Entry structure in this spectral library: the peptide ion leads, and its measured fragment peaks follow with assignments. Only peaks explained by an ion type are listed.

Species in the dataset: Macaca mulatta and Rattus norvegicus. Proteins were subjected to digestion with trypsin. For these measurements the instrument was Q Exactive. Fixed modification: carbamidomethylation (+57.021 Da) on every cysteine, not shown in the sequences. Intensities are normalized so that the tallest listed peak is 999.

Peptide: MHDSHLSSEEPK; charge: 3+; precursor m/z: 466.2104
102.055	203	imm E
104.053	383	imm M
110.071	520	imm H
129.102	838	y1-H2O
130.086	205	y1-NH3
147.112	399	y1
225.098	122	SH internal
226.154	205	y2-H2O
244.165	999	y2
253.093	129	HD internal
269.106	280	b2
304.615	153	b5²⁺
340.124	106	HDS internal
355.198	111	y3-H2O
477.181	106	HDSH internal
580.227	110	a5
589.279	113	y5
608.223	225	b5
633.290	102	y11²⁺
676.313	443	y6
789.398	140	y7
Match probability: 0.99

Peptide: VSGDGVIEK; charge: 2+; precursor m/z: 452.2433
72.081	999	imm V
84.045	35	imm E-H2O
84.081	97	imm K-NH3
86.097	146	imm L/I
102.055	58	imm E
129.102	112	y1-H2O
130.086	64	y1-NH3
147.112	109	y1
159.112	180	a2
187.107	85	b2
258.143	61	y2-H2O
389.238	102	y3
416.176	43	b5
545.326	67	y5
717.375	117	y7
804.407	156	y8
Match probability: 0.99